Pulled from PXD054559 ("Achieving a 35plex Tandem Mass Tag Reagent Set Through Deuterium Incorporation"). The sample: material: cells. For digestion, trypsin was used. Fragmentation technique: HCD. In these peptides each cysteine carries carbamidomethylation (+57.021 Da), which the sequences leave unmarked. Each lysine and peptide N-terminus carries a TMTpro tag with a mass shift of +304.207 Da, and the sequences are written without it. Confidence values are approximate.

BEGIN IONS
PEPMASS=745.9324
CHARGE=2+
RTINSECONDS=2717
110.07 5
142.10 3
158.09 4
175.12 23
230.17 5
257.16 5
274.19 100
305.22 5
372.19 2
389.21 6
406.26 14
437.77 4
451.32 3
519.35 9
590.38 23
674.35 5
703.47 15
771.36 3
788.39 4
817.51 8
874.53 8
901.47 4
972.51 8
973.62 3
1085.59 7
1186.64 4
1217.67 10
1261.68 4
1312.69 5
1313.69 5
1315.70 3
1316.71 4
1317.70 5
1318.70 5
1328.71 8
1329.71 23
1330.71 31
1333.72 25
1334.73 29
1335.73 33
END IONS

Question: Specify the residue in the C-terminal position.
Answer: Residue: arginine (R).

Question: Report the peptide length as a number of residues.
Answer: The peptide has 11 residues.

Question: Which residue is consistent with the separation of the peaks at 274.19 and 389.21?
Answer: It works out to 115.02, which fits aspartate (D) (residue mass 115.03).

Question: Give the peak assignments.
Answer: 175.12 = y1 +R; 274.19 = y2 +V; 389.21 = y3 +D; 674.35 = y6 +GVE; 788.39 = y7 +N; 901.47 = y8 +L; 972.51 = y9 +A; 1085.59 = y10 +I; 406.26 = b1 +T; 519.35 = b2 +I; 590.38 = b3 +A; 703.47 = b4 +L; 817.51 = b5 +N; 874.53 = b6 +G; 1217.67 = b9 +VED; 158.09 = y1-NH3; 257.16 = y2-NH3; 372.19 = y3-NH3; 771.36 = y7-NH3; 305.22 = intact tag

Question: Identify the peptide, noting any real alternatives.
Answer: TIALNGVEDVR
P(correct): 99%